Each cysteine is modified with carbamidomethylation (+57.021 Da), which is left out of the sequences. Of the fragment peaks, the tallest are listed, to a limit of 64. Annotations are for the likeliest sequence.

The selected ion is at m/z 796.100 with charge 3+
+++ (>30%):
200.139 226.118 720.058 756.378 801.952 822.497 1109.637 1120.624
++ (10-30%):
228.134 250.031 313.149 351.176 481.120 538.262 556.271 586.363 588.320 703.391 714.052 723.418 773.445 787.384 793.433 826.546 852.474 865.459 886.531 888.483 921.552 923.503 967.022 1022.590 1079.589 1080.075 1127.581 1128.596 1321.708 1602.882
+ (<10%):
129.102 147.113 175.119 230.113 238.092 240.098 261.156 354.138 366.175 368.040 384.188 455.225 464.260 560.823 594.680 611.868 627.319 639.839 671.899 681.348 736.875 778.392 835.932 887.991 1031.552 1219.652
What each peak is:
147.11  y1
261.16  y2
773.45  y7
886.53  y8
560.82  y10 2+
1321.71  y12
1602.88  y15
801.95  y15 2+
852.47  y16 2+
887.99  y17 2+
923.50  y18 2+
967.02  y19 2+
1079.59  y21 2+
720.06  y21 3+
228.13  b2
129.10  y1-H2O
793.43  y15-NH3 2+
200.14  a2
230.11  int. SAA
313.15  int. PQS
384.19  int. PQSA
455.23  int. PQSAA
556.27  int. PQSAAT
Possible sequences:
  NLPQSAATPALSNPHLTAVLQNK selected as M+1 - uncertain, 55%
  NLPQ(deam)SAATPALSNPHLTAVLQNK - outside chance, 35%
Source protein: Protein PAT1 homolog 1 (PATL1, Q86TB9)

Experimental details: Sample from Homo sapiens. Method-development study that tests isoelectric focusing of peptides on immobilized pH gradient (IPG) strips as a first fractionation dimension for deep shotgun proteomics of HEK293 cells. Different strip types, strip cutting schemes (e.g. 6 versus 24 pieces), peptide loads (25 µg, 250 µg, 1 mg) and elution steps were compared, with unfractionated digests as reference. Sample conditions: run type: fraction series; strain: HEK293; material: cells; fraction: 18. The technique used to fragment the peptides was HCD.